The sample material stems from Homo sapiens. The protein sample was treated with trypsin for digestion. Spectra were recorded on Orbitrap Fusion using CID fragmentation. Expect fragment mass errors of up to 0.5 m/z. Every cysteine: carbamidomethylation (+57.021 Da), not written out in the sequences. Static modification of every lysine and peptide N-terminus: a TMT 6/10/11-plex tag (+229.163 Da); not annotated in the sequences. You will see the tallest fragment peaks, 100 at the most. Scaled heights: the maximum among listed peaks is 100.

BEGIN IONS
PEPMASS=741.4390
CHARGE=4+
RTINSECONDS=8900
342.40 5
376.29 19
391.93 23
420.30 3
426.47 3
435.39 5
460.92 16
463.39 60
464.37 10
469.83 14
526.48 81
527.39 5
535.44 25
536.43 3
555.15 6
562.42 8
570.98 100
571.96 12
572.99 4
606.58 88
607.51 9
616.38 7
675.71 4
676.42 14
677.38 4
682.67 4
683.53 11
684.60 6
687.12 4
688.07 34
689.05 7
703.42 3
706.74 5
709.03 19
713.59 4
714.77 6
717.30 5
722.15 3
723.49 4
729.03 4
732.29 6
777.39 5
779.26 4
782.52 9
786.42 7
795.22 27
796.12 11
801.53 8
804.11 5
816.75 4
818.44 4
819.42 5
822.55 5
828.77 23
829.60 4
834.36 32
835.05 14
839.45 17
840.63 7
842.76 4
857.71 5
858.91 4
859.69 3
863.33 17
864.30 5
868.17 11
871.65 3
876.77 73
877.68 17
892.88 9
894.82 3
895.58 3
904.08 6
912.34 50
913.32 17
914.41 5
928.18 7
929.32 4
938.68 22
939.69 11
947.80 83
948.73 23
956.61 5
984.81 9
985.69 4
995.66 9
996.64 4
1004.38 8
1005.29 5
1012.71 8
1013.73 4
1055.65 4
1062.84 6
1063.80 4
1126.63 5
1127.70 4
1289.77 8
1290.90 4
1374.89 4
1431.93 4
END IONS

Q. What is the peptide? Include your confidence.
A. GAVILVSSIAAYNPVVALGVYNVSK (99%)

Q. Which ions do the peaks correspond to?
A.
y(1)	376.29
y(2)	463.39
y(3)	562.42
y(4)	676.42
y(5)	839.45
y(5)(2+)	420.30
y(6)(2+)	469.83
y(7)	995.66
y(13)(2+)	795.22
y(14)(2+)	876.77
y(15)(2+)	912.34
y(16)(2+)	947.80
b(5)	683.53
b(6)	782.52
b(6)(2+)	391.93
b(8)	956.61
b(9)(2+)	535.44
b(10)(2+)	570.98
b(11)(2+)	606.58
b(12)	1374.89
b(12)(2+)	688.07
b(16)(2+)	892.88
b(17)(2+)	928.18
b(18)(2+)	984.81
y(2) 13C	464.37
y(4) 13C	677.38
b(5) 13C	684.60
y(5) 13C	840.63
y(7) 13C	996.64

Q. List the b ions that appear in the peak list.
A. b5, b6, b8, b9, b10, b11, b12, b16, b17 and b18.

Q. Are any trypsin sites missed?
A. Missed sites: 0.